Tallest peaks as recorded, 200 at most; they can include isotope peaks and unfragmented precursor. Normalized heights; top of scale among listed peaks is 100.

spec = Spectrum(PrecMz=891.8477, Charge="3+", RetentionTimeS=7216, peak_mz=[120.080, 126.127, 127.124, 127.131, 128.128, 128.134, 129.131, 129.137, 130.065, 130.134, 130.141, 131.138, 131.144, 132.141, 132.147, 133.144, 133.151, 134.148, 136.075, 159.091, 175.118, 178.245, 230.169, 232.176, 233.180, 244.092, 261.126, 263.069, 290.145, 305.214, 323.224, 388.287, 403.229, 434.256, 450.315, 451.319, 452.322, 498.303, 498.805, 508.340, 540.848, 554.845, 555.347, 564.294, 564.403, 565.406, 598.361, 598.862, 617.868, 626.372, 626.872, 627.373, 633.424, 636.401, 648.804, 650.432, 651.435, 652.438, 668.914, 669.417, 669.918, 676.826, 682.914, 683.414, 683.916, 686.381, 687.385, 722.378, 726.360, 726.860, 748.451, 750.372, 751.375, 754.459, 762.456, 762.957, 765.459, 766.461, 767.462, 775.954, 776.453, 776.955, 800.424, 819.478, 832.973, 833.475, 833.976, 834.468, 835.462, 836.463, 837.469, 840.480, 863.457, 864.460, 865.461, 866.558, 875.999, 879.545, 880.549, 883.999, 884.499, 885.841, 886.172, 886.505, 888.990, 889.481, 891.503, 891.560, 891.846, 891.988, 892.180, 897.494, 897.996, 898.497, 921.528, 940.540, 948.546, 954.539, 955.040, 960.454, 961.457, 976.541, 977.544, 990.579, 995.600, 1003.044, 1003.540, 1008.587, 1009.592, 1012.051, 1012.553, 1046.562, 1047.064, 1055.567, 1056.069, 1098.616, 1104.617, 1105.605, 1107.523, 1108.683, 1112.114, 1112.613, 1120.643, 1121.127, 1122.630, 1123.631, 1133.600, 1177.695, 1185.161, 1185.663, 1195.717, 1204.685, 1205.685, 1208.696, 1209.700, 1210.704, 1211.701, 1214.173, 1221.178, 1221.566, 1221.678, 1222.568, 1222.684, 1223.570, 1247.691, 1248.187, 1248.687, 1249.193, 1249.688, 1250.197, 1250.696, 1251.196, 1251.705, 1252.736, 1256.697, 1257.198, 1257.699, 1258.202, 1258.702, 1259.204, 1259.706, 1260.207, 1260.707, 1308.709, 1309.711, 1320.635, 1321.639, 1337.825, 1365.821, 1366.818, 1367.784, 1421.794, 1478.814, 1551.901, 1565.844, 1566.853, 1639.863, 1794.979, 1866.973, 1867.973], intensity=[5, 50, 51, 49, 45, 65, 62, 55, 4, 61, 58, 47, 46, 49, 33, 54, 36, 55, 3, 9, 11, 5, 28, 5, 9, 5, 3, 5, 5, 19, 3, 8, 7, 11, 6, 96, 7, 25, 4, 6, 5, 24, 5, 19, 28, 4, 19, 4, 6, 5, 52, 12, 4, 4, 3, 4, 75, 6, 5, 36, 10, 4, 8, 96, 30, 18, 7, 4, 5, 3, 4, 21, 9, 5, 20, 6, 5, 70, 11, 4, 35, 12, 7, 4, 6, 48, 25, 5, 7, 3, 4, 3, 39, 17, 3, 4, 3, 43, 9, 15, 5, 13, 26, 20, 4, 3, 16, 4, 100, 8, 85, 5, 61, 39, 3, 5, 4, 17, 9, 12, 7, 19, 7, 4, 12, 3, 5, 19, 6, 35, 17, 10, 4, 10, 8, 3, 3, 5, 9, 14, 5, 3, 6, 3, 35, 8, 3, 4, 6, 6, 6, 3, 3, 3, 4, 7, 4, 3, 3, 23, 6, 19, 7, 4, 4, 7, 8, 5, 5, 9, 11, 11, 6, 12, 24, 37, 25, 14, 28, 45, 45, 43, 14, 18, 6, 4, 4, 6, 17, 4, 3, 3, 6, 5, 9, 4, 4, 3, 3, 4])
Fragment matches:
- 126.127: reporter
- 127.124: reporter
- 127.131: reporter
- 128.128: reporter
- 128.134: reporter
- 129.131: reporter
- 129.137: reporter
- 130.134: reporter
- 130.141: reporter
- 131.138: reporter
- 131.144: reporter
- 132.141: reporter
- 132.147: reporter
- 133.144: reporter
- 133.151: reporter
- 134.148: reporter
- 159.091: immonium W
- 244.092: int(NE)
- 305.214: intact tag
- 434.256: b1
- 451.319: y1
- 452.322: y1 M+1
- 498.303: b3^2
- 498.805: b3^2 M+1
- 554.845: b4^2
- 555.347: b4^2 M+1
- 564.403: y2
- 565.406: y2 M+1
- 598.361: b5^2
- 598.862: b5^2 M+1
- 617.868: b6-H2O^2
- 626.872: b6^2
- 627.373: b6^2 M+1
- 633.424: y3-H2O
- 651.435: y3
- 652.438: y3 M+1
- 683.414: b7^2
- 683.916: b7^2 M+1
- 748.451: y4-H2O
- 766.461: y4
- 767.462: y4 M+1
- 776.453: b8^2
- 776.955: b8^2 M+1
- 833.475: b9^2
- 833.976: b9^2 M+1
- 866.558: b2
- 879.545: y5
- 880.549: y5 M+1
- 885.841: parent-H2O^3
- 886.172: parent-NH3^3
- 886.505: parent-NH3^3 M+1
- 888.990: b10-H2O^2
- 891.846: parent^3
- 892.180: parent^3 M+1
- 897.996: b10^2
- 898.497: b10^2 M+1
- 954.539: b11^2
- 955.040: b11^2 M+1
- 990.579: y6-H2O
- 995.600: b3
- 1003.044: b12-H2O^2
- 1003.540: b12-NH3^2
- 1008.587: y6
- 1009.592: y6 M+1
- 1012.051: b12^2
- 1012.553: b12^2 M+1
- 1046.562: b13-H2O^2
- 1047.064: b13-H2O^2 M+1
- 1055.567: b13^2
- 1056.069: b13^2 M+1
- 1104.617: y7-H2O
- 1105.605: y7-NH3
- 1108.683: b4
- 1112.114: b14^2
- 1112.613: b14^2 M+1
- 1120.643: y14^2
- 1122.630: y7
- 1123.631: y7 M+1
- 1177.695: b5-H2O
- 1195.717: b5
- 1252.736: b6
- 1308.709: y8
- 1309.711: y8 M+1
- 1337.825: a7
- 1365.821: b7
- 1366.818: b7 M+1
- 1421.794: y9
- 1478.814: y10
- 1551.901: b8
- 1565.844: y11
- 1566.853: y11 M+1
- 1794.979: b10
Putative peptide: (+304.21)-EK(+304.21)EISGLWNELDSLK(+304.21)
Posterior probability: 0.99
Modified residues: a TMTpro tag on the N-terminus, a TMTpro tag on K2 and a TMTpro tag on K15 | Intensity explained: 69% | Source protein: Kinectin (KTN1, Q86UP2) | Position in protein: 1005-1019 | Observed mass: 2672.521 Da

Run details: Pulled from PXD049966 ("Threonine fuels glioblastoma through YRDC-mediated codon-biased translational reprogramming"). Organism(s): Homo sapiens. Sample details: strain: GSC456; material: glioblastoma stem cells; health: glioblastoma; fraction: 04. Protease: trypsin. How were the spectra acquired? On Orbitrap Fusion Lumos, using HCD.